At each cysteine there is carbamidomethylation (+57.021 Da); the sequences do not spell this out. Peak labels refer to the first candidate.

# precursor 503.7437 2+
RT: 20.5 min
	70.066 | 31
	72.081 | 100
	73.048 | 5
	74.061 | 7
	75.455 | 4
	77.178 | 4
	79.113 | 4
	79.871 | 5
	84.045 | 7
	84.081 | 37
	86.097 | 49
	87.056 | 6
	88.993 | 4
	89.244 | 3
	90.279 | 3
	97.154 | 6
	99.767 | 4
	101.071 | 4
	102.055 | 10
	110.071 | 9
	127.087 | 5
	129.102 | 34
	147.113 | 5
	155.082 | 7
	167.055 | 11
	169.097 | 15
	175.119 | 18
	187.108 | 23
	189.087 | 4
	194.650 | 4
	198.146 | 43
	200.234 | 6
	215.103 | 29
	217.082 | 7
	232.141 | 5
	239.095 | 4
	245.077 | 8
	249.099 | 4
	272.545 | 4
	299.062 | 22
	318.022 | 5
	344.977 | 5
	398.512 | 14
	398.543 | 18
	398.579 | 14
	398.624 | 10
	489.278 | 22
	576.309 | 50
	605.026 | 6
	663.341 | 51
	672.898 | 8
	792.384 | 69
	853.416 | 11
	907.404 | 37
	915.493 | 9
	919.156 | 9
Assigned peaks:
- 175.12: y1 +R
- 232.14: y2 +G
- 489.28: y5 +GSI
- 576.31: y6 +S
- 663.34: y7 +S
- 792.38: y8 +E
- 907.40: y9 +D
- 215.10: b2 +VD
- 187.11: a2
- 189.09: int(ES-CO)
- 217.08: int(ES)
- 245.08: int(DE)
- 72.08: V immonium
- 84.05: E-H2O immonium
- 86.10: L/I immonium
- 102.06: E immonium
Candidate: VDESSGSIGR
Chance of being right: 99%
Not ruled out: none
Mods: none | Chemical formula: C39H67N13O18 | Calculated monoisotopic mass: 1005.4727 Da | Mass error: +0.1 ppm | Backbone bonds with an ion: 7 of 9 | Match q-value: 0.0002 | Order taken from the database: G6-I8

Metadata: The origin of the sample is Schistosoma mansoni. Experimental condition: material: esophageal fragment; time: adult, 45 days after mouse infection. Proteins were subjected to digestion with trypsin.